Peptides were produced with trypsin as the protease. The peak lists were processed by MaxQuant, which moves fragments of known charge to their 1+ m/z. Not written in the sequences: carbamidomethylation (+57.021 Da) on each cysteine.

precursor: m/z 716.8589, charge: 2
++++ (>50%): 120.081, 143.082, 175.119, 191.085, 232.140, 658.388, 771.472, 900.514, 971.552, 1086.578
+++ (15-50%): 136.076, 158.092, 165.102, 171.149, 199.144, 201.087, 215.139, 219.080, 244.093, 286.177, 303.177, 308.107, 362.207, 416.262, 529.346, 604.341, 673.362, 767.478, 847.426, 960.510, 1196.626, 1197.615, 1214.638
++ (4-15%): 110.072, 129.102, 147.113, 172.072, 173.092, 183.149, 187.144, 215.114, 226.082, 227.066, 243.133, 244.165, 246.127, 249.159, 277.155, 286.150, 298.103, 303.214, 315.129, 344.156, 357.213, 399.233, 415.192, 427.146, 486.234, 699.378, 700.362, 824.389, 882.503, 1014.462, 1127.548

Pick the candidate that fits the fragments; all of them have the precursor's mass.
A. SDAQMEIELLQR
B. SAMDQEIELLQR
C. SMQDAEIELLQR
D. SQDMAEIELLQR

SMQDAEIELLQR, option C. Matched b and y ions per candidate: 7 for A, 7 for B, 11 for C and 8 for D.

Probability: 0.99
Fragment ions: y1 175.119, a2 191.085, y6 771.472, y9 1086.578, y5 658.388, y8 971.552, y7 900.514, int(QD) 244.093, y4 529.346, y10-H2O 1196.626, y3 416.262, b2 219.080, y2 303.177, y10 1214.638, int(AE) 201.087, y10-NH3 1197.615, int(EI-CO) 215.139, y1-NH3 158.092, y2-NH3 286.150, int(AE-CO) 173.092, int(EI) 243.133, y7-H2O 882.503, int(QDA) 315.129, y3-NH3 399.233